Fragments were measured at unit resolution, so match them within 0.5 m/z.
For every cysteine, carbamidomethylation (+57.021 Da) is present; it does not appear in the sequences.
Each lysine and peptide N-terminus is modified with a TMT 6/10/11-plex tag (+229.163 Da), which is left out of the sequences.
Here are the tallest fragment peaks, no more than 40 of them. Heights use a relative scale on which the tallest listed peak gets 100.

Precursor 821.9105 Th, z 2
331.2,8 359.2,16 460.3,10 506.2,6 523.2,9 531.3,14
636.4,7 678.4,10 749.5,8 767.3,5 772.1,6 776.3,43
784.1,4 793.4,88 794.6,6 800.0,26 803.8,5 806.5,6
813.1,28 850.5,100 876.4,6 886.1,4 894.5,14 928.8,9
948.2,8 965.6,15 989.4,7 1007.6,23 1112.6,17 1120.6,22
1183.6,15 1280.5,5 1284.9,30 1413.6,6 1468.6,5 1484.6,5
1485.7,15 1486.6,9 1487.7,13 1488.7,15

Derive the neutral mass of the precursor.
1641.806 Da, found by subtracting 1.00728 from the m/z and multiplying the difference by 2.

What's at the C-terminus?
R, arginine.

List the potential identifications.
ETAFDTLICMGR
Assignment confidence: 99%

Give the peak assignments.
331.2 [a1]; 359.2 [b1]; 460.3 [b2]; 506.2 [y4-NH3]; 523.2 [y4]; 531.3 [b3]; 636.4 [y5]; 678.4 [b4]; 749.5 [y6]; 793.4 [b5]; 794.6 [b5 iso1]; 813.1 [p-H2O(2+)]; 850.5 [y7]; 876.4 [b6-H2O]; 894.5 [b6]; 965.6 [y8]; 1007.6 [b7]; 1112.6 [y9]; 1120.6 [b8]; 1183.6 [y10]; 1280.5 [b9]; 1284.9 [y11]; 1468.6 [b11]

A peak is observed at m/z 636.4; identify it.
m/z 636.4 is due to y5, that is, the last 5 residues (ICMGR), charge 1+.

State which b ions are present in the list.
b1, b2, b3, b4, b5, b6, b7, b8, b9 and b11.

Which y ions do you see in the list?
y4, y5, y6, y7, y8, y9, y10 and y11.

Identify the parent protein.
Ribosomal RNA-processing protein 12 (RRP12, Q12754), residues 843 to 854.